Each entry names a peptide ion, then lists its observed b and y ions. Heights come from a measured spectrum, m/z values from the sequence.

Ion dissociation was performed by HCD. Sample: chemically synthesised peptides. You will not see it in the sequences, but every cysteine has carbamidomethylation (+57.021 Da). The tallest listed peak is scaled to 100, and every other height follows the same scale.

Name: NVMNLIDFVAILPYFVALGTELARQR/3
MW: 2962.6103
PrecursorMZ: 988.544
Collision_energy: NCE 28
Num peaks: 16
175.119 11 y1
214.119 19 b2
459.202 16 b4
572.286 36 b5
685.370 14 b6
810.946 28 y14++
867.489 30 y15++
924.031 28 y16++
959.549 84 y17++
1009.083 44 y18++
1082.618 38 y19++
1140.131 100 y20++
1196.673 69 y21++
1253.215 20 y22++
1310.236 27 y23++
1375.757 20 y24++

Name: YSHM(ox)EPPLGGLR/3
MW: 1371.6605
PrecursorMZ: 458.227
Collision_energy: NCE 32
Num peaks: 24
173.116 1 y3++
175.119 14 y1
201.627 1 y4++
251.103 1 b2
268.102 1 b4++
288.203 2 y2
306.695 8 y6++
332.623 4 b5++
345.224 6 y3
355.221 9 y7++
381.150 44 b6++
388.162 9 b3
402.246 100 y4
429.676 12 b7++
486.218 1 b8++
515.330 44 y5
535.197 6 b4
561.790 1 y10++
612.383 45 y6
664.240 15 b5
709.436 5 y7
761.292 12 b6
838.478 1 y8
985.514 1 y9

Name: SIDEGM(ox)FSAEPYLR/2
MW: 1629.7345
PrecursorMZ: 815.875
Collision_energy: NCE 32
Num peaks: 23
175.119 18 y1
201.123 22 b2
288.203 6 y2
316.150 24 b3
445.193 3 b4
451.266 4 y3
491.753 1 y8++
502.214 3 b5
548.319 100 y4
565.271 1 y9++
593.782 1 y10++
649.250 2 b6
677.362 23 y5
748.399 34 y6
796.318 1 b7
835.431 62 y7
954.387 1 b9
982.499 58 y8
1083.430 1 b10
1129.535 6 y9
1186.556 17 y10
1315.599 6 y11
1430.626 10 y12

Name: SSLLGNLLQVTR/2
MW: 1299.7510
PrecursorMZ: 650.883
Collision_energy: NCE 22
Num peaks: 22
175.071 3 b2
175.119 8 y1
276.167 18 y2
288.155 37 b3
375.235 16 y3
401.239 26 b4
458.261 7 b5
503.294 31 y4
507.309 16 y9++
563.851 24 y10++
572.304 4 b6
607.367 3 y11++
616.378 38 y5
685.388 11 b7
729.462 16 y6
798.472 6 b8
843.505 21 y7
900.526 100 y8
926.531 5 b9
1013.610 32 y9
1025.599 6 b10
1126.647 5 b11

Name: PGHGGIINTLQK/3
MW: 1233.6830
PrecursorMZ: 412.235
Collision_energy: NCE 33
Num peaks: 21
146.574 1 b3++
147.113 16 y1
155.081 6 b2
175.085 2 b4++
203.595 7 b5++
260.137 7 b6++
275.171 22 y2
292.140 10 b3
316.679 3 b7++
349.162 5 b4
358.719 2 y6++
373.701 5 b8++
388.255 17 y3
406.183 61 b5
472.282 2 y9++
489.303 29 y4
519.267 100 b6
603.346 45 y5
632.352 12 b7
716.430 10 y6
746.394 4 b8

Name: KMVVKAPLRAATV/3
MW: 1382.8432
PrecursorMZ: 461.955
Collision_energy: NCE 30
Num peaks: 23
118.086 26 y1
219.134 15 y2
260.143 4 b2
329.209 13 b6++
359.211 11 b3
364.227 64 y7++
399.745 6 y8++
458.280 22 b4
463.793 10 y9++
513.327 7 y10++
517.309 10 y5
547.847 2 b10++
562.861 14 y11++
583.366 16 b11++
586.375 12 b5
628.381 31 y12++
630.393 14 y6
633.889 22 b12++
657.412 9 b6
727.446 100 y7
798.483 28 y8
926.578 9 y9
1025.647 4 y10

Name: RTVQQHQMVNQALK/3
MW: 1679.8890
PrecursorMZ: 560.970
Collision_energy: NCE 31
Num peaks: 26
147.113 54 y1
243.145 4 b4++
260.197 27 y2
331.234 11 y3
357.224 9 b3
375.704 46 b6++
439.733 100 b7++
466.255 4 y8++
485.283 28 b4
505.253 51 b8++
534.785 19 y9++
554.788 41 b9++
573.336 22 y5
611.809 55 b10++
613.342 70 b5
662.843 4 y11++
672.404 25 y6
675.838 76 b11++
711.357 85 b12++
712.377 30 y12++
750.401 43 b6
767.899 10 b13++
803.444 56 y7
878.459 12 b7
931.503 35 y8
1068.562 4 y9

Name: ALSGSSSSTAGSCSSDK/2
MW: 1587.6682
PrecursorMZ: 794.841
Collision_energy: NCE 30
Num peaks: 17
147.113 16 y1
185.128 66 b2
272.160 19 b3
349.172 10 y3
436.204 21 y4
596.234 12 y5
683.266 21 y6
702.781 19 y15++
740.288 100 y7
811.325 68 y8
912.373 57 y9
999.405 75 y10
1086.437 82 y11
1173.469 67 y12
1260.501 38 y13
1317.522 31 y14
1404.554 75 y15